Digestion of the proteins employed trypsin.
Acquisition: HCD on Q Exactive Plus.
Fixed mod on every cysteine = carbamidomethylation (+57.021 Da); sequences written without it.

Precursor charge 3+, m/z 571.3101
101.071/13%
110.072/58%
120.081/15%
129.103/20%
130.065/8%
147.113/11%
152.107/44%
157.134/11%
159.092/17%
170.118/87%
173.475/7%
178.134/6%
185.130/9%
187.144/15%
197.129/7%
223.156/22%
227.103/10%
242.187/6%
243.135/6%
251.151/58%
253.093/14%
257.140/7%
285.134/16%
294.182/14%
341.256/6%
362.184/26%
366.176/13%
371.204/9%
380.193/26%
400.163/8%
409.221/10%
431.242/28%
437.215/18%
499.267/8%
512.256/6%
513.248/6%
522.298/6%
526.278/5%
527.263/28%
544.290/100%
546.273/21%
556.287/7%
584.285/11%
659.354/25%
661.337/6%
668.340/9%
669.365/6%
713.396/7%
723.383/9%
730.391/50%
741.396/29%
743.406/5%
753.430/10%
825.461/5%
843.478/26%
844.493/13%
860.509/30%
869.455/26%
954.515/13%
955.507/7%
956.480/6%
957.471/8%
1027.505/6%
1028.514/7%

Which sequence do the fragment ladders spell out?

For precursor m/z 571.3101 and charge 3+: neutral mass 1710.908 Da.

We read the y series from the C-terminus, starting from water plus a proton (19.018):
y1 147.113: +128.095 = K
y2 294.182: +147.069 = F
y3 431.242: +137.060 = H
y4 546.273: +115.031 = D
y5 659.354: +113.081 = L/I
y6 730.391: +71.037 = A
y7 843.478: +113.087 = L/I
MH+ exceeds the last y ion by 868.44, corresponding to a gap of unknown composition

b series | from N-terminus | start H+ (1.007):
b2 251.151: +250.144 = a gap (could be H + L/I, in either order)
b3 380.193: +129.042 = E
b4 527.263: +147.070 = F
b(n) 741.396: +214.133 = a gap (could be L/I + T, in either order)
b(n) 869.455: +128.059 = Q

Result: [250.144 Da]EF[214.133 Da]QLALDHFK, incomplete where a mass is shown. L stands for leucine or isoleucine, which have the same mass.

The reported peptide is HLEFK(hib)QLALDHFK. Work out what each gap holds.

- HL: calculated 250.143, observed 250.144
- K(hib): calculated 214.132, observed 214.133
Its calculated mass is 1710.909 Da, and the precursor gives 1710.908.

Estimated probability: 0.90
Marked peaks:
101.07	imm. Q
110.07	imm. H
120.08	imm. F
129.10	y(1)-H2O
147.11	y(1)
157.13	internal LA-CO
185.13	internal LA
223.16	a(2)
243.14	internal LE
251.15	b(2)
253.09	internal DH
257.14	internal HF-CO
285.13	internal HF
294.18	y(2)
362.18	b(3)-H2O
366.18	internal LDH
371.20	b(5) 2+
380.19	b(3)
400.16	internal DHF
431.24	y(3)
437.22	internal ALDH
499.27	a(4)
513.25	internal LDHF
527.26	b(4)
546.27	y(4)
659.35	y(5)
713.40	a(5)
723.38	b(5)-H2O
730.39	y(6)
741.40	b(5)
825.46	y(7)-H2O
843.48	y(7)
869.46	b(6)
954.52	y(8)-NH3